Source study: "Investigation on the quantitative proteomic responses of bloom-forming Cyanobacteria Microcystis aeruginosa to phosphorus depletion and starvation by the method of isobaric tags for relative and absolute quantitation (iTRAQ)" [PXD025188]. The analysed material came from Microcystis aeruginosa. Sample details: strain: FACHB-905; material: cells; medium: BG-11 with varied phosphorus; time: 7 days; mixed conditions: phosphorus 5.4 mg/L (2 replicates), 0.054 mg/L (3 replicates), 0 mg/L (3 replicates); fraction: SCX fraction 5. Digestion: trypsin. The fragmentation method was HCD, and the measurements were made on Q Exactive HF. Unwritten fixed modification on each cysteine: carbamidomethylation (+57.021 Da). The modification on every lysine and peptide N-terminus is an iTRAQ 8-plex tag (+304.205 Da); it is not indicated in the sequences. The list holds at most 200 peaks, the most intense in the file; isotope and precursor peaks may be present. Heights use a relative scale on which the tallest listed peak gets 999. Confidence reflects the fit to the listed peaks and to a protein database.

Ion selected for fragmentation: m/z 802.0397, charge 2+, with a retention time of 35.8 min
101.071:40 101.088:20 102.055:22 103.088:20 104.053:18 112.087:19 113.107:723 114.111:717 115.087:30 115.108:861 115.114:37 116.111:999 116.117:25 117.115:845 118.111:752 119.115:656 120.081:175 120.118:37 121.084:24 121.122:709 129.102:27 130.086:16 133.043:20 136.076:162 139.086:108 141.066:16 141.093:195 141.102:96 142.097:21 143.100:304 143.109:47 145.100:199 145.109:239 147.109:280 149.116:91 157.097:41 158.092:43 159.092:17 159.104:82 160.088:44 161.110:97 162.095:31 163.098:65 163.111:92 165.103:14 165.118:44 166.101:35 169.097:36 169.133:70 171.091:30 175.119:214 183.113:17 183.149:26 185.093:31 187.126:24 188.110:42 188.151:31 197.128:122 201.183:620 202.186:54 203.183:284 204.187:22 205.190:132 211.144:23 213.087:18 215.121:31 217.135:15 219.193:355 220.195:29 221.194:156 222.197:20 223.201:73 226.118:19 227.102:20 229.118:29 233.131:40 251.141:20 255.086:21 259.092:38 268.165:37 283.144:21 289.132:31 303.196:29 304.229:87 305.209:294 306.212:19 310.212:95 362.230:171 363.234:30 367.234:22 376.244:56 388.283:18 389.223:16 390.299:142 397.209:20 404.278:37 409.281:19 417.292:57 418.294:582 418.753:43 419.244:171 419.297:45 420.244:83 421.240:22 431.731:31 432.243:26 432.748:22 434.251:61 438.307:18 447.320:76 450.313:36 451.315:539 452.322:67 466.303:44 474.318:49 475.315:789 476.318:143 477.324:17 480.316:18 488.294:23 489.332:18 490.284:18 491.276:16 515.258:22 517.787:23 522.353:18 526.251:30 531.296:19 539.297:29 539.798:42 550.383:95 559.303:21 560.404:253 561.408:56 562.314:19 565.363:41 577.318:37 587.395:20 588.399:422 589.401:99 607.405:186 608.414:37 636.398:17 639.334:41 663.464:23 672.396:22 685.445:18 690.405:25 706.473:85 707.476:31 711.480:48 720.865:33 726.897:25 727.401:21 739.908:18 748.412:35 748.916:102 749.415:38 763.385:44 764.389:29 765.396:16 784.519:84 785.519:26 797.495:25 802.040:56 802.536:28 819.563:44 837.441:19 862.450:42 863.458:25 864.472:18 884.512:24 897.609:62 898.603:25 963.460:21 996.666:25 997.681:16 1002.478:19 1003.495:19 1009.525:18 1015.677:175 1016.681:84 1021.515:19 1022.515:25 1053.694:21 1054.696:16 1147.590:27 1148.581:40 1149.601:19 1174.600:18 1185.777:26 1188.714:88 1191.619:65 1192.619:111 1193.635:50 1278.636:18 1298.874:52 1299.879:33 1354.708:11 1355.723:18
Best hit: LGIPVIVGVK
Reliability: 99%
PTMs: only the fixed ones; Theoretical neutral mass: 1602.0694 Da; Share of listed intensity explained: 57%; Bond coverage: 9 of 9; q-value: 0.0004; Precursor neutral mass: 1602.065 Da; Order not fixed by the main ion series: none
Peak labels:
451.315  y1+
550.383  y2+
607.405  y3+
706.473  y4+
819.563  y5+
1015.677  y7+
1185.777  y9+
418.294  b1+
475.315  b2+
588.399  b3+
685.445  b4+
784.519  b5+
897.609  b6+
996.666  b7+
1053.694  b8+
390.299  a1+
447.320  a2+
560.404  a3+
802.040  parent++
268.165  GIP internal
310.212  IPV internal
367.234  GIPV internal
409.281  PVIV internal
466.303  PVIVG internal
565.363  PVIVGV internal
305.209  tag ion
113.107  tag reporter
114.111  tag reporter
115.108  tag reporter
115.114  tag reporter
116.111  tag reporter
116.117  tag reporter
117.115  tag reporter
118.111  tag reporter
119.115  tag reporter
120.118  tag reporter
121.122  tag reporter
306.212  tag ion 13C
419.297  b1+ 13C
452.322  y1+ 13C
476.318  b2+ 13C
477.324  b2+ 13C2
561.408  a3+ 13C
589.401  b3+ 13C
608.414  y3+ 13C
707.476  y4+ 13C
785.519  b5+ 13C
802.536  parent++ 13C
1016.681  y7+ 13C
1054.696  b8+ 13C